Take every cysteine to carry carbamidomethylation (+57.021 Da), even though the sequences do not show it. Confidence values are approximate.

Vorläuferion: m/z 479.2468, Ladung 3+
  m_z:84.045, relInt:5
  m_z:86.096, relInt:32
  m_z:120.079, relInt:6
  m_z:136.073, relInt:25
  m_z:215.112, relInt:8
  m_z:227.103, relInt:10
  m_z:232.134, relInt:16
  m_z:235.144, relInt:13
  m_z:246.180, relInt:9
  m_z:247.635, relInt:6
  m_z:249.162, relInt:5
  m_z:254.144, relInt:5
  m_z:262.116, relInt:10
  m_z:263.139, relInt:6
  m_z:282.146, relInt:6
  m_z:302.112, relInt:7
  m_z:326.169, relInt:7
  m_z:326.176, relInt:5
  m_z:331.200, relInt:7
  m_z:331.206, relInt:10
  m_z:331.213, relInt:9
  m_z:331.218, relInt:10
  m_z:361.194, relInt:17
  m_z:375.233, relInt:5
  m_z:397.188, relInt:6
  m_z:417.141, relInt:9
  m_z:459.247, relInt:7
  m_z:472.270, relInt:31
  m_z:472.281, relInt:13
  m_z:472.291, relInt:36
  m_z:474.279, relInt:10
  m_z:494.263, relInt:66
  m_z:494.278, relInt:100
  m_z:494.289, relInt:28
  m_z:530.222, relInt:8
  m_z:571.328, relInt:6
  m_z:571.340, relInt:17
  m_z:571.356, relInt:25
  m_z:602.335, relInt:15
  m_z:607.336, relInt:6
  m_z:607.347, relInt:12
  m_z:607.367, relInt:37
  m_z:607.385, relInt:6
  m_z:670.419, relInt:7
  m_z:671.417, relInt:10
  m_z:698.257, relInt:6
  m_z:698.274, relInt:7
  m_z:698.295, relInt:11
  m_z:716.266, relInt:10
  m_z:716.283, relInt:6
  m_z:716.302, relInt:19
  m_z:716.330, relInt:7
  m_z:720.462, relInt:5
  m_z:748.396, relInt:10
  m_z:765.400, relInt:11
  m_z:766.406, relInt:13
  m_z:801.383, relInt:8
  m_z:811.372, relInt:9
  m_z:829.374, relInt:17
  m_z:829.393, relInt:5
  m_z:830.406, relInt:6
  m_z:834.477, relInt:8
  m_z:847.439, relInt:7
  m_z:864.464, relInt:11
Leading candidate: EGLDWDLIYVGR
Est. probability: 0.90
Chemical formula: C66H98N16O20 | Monoisotopic mass: 1434.7143 Da | Precursor error: +2.9 ppm | Matched intensity: 30% | Bond coverage: 5 of 11 | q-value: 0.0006 | Source protein: Procollagen galactosyltransferase 1 (COLGALT1, Q8NBJ5) | Neutral mass: 1434.719 Da
Annotation: 86.096 Imm-L/I | 136.073 Imm-Y | 215.112 y_2-NH3 | 232.134 y_2 | 247.635 y_4²⁺ | 282.146 b_3-H2O | 331.206 y_3 | 494.278 y_4 | 530.222 internal LDWD | 607.347 y_5 | 698.274 b_6-H2O | 716.283 b_6 | 811.372 b_7-H2O | 829.374 b_7

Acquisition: Sampled organism(s): Homo sapiens. Deep one-shot shotgun proteome profiling of an adult human dermal fibroblast cell line using a two-meter monolithic silica C18 capillary column without prefractionation. Triplicate measurements were merged to build a customised protein database for a project on iPS cells. Cleavage enzyme: trypsin. Mass spectrometer: TripleTOF 5600.